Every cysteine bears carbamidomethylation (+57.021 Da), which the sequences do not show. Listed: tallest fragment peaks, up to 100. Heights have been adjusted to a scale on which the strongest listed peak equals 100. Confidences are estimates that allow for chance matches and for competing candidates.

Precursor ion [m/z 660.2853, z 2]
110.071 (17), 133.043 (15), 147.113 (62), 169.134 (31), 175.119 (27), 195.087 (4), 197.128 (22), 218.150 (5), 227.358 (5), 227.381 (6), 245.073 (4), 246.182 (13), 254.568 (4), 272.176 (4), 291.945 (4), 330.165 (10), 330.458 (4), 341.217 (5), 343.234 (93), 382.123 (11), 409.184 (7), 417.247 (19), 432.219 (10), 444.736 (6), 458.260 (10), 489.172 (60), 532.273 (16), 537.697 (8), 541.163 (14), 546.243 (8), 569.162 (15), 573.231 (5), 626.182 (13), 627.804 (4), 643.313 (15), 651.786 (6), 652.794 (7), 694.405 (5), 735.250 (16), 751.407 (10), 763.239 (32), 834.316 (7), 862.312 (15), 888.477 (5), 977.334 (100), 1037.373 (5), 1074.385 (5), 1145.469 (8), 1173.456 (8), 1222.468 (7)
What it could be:
1. CQ[-17.0265]CHGHVDPVK (0.90)
Share of listed intensity explained: 76%; Organism: Homo sapiens; Measured neutral mass: 1318.556 Da; Order not fixed by the main ion series: C1-C3
Peak identities: 977.334: b8 | 343.234: y3 | 147.113: y1 | 489.172: b8 2+ | 763.239: b6 | 169.134: int(PV-CO) | 197.128: int(PV) | 110.071: Imm-H | 735.250: a6 | 569.162: b4 | 862.312: b7 | 133.043: a1 | 541.163: a4 | 626.182: b5 | 246.182: y2 | 382.123: b6 2+ | 751.407: y7 | 458.260: y4 | 537.697: b9 2+ | 1173.456: b10 | 409.184: int(GHVD) | 834.316: a7 | 444.736: y8 2+ | 888.477: y8 | 1074.385: b9 | 195.087: int(HG)

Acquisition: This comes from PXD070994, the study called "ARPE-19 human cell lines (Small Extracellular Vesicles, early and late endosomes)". Origin (species): Homo sapiens. enzyme=trypsin. Note that the instrument was Q Exactive HF.